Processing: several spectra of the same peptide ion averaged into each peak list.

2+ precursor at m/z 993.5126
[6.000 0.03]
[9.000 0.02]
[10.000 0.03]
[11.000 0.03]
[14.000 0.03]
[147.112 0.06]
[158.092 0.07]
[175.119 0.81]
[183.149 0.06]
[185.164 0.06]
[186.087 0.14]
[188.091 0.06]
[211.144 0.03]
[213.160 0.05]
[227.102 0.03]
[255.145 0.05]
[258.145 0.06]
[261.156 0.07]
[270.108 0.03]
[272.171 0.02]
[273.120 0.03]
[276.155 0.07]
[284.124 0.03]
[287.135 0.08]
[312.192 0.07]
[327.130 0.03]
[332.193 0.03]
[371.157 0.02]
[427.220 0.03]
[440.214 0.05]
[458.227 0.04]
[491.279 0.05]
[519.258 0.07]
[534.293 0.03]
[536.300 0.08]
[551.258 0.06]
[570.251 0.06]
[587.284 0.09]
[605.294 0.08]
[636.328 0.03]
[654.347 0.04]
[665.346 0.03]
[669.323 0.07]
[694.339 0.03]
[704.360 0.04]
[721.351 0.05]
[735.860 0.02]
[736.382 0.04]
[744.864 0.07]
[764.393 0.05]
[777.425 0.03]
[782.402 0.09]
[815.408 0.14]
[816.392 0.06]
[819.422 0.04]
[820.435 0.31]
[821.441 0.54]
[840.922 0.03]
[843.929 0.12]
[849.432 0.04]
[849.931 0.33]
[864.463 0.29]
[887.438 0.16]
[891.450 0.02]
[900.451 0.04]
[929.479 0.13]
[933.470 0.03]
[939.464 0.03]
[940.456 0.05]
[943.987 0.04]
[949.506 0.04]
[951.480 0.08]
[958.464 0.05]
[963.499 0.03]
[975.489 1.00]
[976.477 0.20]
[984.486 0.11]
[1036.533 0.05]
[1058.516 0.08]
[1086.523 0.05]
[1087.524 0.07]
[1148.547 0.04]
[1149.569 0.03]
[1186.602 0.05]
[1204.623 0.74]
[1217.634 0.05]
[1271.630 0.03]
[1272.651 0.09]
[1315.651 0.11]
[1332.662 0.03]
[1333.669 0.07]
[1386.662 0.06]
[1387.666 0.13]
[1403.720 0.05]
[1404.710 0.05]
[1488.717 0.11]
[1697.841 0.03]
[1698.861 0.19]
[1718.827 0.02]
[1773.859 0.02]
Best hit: VLSGPQ[+0.9840]AQPAGDKAEFIEK
Assignment confidence: moderate
Close rivals: VLSGPQAQ[+0.9840]PAGDKAEFIEK (very weak)
Protein: 6-phosphogluconate dehydrogenase, decarboxylating (gnd, P00350) | Position in protein: 302-320 | Taxon: Escherichia coli
Peak assignments for the first candidate: y1 at 147.112, a2 at 185.164, b2 at 213.160, y2-H2O at 258.145, y2 at 276.155, internal-GPQ[+0.9840] at 284.124, internal-SGPQ[+0.9840] at 371.157, y4 at 536.300, b7-H2O at 636.328, b7 at 654.347, y5 at 665.346, y6 at 736.382, b8-H2O at 764.393, b8 at 782.402, y15²⁺ at 815.408, y16²⁺ at 843.929, y7 at 864.463, y17²⁺ at 887.438, b10-NH3 at 933.470, y18²⁺ at 943.987, parent-H2O²⁺ at 984.486, y9 at 1036.533, y11-H2O at 1186.602, y11 at 1204.623, y12-NH3 at 1315.651, y12 at 1332.662, y13-NH3 at 1386.662, y13 at 1403.720, y13 13C at 1404.710, y17 at 1773.859

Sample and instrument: The sample derives from Escherichia coli. Dissociation method: HCD.